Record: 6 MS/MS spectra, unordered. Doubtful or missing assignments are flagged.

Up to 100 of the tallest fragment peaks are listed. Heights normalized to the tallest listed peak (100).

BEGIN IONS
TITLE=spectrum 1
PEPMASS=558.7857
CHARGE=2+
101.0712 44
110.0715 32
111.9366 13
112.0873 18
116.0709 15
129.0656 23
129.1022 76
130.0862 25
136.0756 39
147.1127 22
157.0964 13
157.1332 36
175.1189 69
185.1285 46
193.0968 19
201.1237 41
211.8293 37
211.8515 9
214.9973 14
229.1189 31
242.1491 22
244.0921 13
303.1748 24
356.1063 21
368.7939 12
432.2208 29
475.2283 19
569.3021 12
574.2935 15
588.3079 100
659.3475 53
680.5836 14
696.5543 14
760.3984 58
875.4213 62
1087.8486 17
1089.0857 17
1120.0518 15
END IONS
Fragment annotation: a(2) 101.0712; imm. R-NH3 112.0873; b(2) 129.0656; internal-GV-CO 129.1022; internal-GV 157.0964; internal-AL-CO 157.1332; y(1) 175.1189; internal-AL 185.1285; internal-LD-CO 201.1237; internal-LD 229.1189; b(3) 242.1491; y(3) 432.2208; y(5) 588.3079; y(6) 659.3475; y(7) 760.3984; y(8) 875.4213
Interpretation: GALDTAGVE[+14.0157]NR, 75%
Measured neutral mass: 1115.557 Da

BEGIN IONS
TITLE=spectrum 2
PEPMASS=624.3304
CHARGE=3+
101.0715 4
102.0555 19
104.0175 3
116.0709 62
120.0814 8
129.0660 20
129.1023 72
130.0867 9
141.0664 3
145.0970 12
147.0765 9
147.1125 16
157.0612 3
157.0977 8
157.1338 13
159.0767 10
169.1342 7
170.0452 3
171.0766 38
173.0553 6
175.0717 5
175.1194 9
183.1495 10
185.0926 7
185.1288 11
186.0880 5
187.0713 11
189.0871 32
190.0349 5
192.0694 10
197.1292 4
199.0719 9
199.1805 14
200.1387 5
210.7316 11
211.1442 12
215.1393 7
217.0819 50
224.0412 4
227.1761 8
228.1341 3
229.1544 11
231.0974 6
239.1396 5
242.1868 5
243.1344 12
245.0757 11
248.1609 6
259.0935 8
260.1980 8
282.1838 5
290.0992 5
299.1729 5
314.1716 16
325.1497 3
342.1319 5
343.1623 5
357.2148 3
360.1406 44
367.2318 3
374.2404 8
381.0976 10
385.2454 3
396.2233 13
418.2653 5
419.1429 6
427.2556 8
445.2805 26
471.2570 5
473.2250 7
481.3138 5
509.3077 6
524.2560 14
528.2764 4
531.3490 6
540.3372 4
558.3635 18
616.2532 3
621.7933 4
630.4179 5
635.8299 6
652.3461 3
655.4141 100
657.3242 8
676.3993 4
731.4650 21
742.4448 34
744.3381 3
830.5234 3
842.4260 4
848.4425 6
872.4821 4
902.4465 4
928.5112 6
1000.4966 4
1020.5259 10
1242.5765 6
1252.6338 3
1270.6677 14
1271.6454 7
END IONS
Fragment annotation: imm. E 102.0555; y(1)-H2O 129.1023; y(1)-NH3 130.0867; y(1) 147.1125; a(2) 189.0871; b(2)-H2O 199.0719; b(2) 217.0819; y(2)-H2O 242.1868; y(2) 260.1980; internal-PLA 282.1838; internal-LAN 299.1729; b(3)-H2O 342.1319; internal-PSGT 343.1623; y(3)-NH3 357.2148; b(3) 360.1406; internal-E[+14.0157]IK-H2O 367.2318; y(3) 374.2404; internal-E[+14.0157]IK 385.2454; internal-PLAN 396.2233; y(4) 445.2805; b(4) 473.2250; internal-PLANI 509.3077; y(5) 558.3635; y(13)++ 635.8299; y(6) 655.4141; y(7) 742.4448; b(8) 842.4260; y(9) 928.5112; b(10) 1000.4966; y(13) 1270.6677
Interpretation: TDE[+14.0157]IKPSGTGESPLANIK, 85%
Mods: methylation on E3 | Backbone bonds with an ion: 14 of 17 | Measured neutral mass: 1869.969 Da

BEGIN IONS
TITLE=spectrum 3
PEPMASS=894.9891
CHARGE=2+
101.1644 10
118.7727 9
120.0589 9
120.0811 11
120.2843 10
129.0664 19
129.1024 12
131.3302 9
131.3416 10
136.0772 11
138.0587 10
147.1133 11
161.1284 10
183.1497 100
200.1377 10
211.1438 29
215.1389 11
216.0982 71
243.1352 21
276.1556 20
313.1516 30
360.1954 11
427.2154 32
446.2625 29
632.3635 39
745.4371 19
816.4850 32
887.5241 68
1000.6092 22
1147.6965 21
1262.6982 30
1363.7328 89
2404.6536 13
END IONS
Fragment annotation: none made
Interpretation: no reliable match
Measured neutral mass: 1787.964 Da

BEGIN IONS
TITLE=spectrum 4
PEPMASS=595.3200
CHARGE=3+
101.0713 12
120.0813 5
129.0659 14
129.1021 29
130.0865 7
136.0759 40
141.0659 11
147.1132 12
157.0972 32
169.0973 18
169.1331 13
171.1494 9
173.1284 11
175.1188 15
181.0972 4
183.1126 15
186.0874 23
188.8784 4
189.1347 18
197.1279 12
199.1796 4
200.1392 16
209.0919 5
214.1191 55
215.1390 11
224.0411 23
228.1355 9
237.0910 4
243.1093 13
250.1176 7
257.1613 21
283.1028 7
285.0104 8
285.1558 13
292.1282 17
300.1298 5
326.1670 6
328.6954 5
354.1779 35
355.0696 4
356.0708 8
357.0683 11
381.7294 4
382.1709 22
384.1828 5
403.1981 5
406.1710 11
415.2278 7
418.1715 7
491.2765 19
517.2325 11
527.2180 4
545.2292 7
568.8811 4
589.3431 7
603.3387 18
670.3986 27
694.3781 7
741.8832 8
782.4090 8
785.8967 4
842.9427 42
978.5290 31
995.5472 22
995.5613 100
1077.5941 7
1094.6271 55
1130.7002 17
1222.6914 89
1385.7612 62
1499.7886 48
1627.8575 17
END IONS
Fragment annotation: imm. Q 101.0713; internal-GA 129.0659; a(2) 129.1021; imm. Y 136.0759; b(2) 157.0972; internal-VP-CO 169.1331; y(1) 175.1188; internal-AN 186.0874; internal-VP 197.1279; internal-QV-CO 200.1392; b(3) 214.1191; internal-QV 228.1355; internal-GAN 243.1093; a(4) 257.1613; b(4) 285.1558; internal-YQ 292.1282; internal-GGAN 300.1298; b(5)-NH3 382.1709; internal-NYQ 406.1710; y(3) 415.2278; b(6)-NH3 545.2292; y(10)-NH3++ 603.3387; y(5) 670.3986; y(12)-NH3++ 741.8832; y(6)-NH3 782.4090; y(15)++ 842.9427; y(8)-NH3 978.5290; y(8) 995.5613; y(9) 1094.6271; y(10) 1222.6914; y(11) 1385.7612; y(12) 1499.7886; y(14) 1627.8575
Interpretation: VGGANYQVPVEVRPE[+14.0157]R, 70%; or VGGANYQVPVE[+14.0157]VRPER, 10%; or VGGANYQVPVEVR[+14.0157]PER, 5%; or VGGANYQVPVEVRPER[+14.0157], 5%
Measured neutral mass: 1782.938 Da

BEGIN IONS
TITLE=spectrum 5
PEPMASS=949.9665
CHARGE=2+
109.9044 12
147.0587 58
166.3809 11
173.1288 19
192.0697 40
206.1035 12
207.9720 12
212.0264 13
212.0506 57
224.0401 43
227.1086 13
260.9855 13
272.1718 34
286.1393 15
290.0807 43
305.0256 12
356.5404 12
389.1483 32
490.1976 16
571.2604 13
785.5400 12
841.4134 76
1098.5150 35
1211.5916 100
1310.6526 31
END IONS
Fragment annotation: none made
Interpretation: no reliable match
Measured neutral mass: 1897.918 Da

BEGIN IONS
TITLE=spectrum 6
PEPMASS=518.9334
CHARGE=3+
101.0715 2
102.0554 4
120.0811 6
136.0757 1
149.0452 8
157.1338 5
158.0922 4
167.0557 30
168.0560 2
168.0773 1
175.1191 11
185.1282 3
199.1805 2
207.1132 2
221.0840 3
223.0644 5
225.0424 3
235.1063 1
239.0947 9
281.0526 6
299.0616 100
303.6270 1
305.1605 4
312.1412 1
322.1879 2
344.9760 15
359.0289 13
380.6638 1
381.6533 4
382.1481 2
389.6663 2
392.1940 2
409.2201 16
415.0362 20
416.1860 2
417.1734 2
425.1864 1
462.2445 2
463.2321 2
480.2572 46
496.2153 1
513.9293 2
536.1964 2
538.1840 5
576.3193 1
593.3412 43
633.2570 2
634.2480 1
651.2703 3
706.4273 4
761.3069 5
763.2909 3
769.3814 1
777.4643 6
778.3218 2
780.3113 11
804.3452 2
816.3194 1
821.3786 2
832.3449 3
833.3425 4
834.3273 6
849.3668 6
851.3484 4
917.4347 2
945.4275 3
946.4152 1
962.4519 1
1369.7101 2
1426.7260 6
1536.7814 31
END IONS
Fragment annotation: a(1) 101.0715; imm. E 102.0554; imm. F 120.0811; a(2) 158.0922; b(2)-H2O 168.0773; y(1) 175.1191; y(2)-NH3 305.1605; y(2) 322.1879; y(3)-NH3 392.1940; y(3) 409.2201; y(4)-H2O 462.2445; y(4)-NH3 463.2321; y(4) 480.2572; y(5)-NH3 576.3193; y(5) 593.3412; y(6) 706.4273; b(7)-NH3 761.3069; y(7) 777.4643; a(8) 821.3786; b(8)-NH3 832.3449; b(8) 849.3668; b(9)-NH3 945.4275; b(9) 962.4519; y(12) 1369.7101; y(13) 1426.7260
Interpretation: QGAEQIEAILASFR with a sodium ion in place of a proton (+21.982 Da) (unlocalised), 90%
Measured neutral mass: 1553.778 Da

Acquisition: The sample originates from Bacillus subtilis subsp. subtilis str. 168. Proteins were proteolysed with trypsin. The instrument was Q Exactive.